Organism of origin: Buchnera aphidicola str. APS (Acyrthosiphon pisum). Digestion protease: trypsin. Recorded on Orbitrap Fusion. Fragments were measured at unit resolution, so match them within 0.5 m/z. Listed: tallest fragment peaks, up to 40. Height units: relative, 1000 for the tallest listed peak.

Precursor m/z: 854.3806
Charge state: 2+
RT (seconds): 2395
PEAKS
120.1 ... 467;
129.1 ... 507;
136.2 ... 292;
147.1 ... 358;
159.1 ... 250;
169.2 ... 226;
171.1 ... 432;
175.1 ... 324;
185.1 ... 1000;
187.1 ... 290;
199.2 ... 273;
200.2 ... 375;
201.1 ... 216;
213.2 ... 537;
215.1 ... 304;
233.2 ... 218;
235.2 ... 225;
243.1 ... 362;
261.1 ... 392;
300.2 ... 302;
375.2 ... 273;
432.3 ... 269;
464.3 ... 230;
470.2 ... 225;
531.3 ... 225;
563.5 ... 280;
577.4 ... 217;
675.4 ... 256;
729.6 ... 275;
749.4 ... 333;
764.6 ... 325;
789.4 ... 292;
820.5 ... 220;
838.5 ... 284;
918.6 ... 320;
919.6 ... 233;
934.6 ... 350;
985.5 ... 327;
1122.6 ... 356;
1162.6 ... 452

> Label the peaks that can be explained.
147.1 = y1, 261.1 = y2, 375.2 = y3, 675.4 = y5, 838.5 = y6, 985.5 = y7, 235.2 = b2, 129.1 = y1-H2O, 243.1 = y2-H2O, 432.3 = b4-H2O, 136.2 = Y immonium, 159.1 = W immonium

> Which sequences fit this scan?
FSNTC[Carbamidomethyl]LFYNWNNK
Reliability: 99%

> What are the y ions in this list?
y1, y2, y3, y5, y6 and y7.

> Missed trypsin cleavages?
None were missed.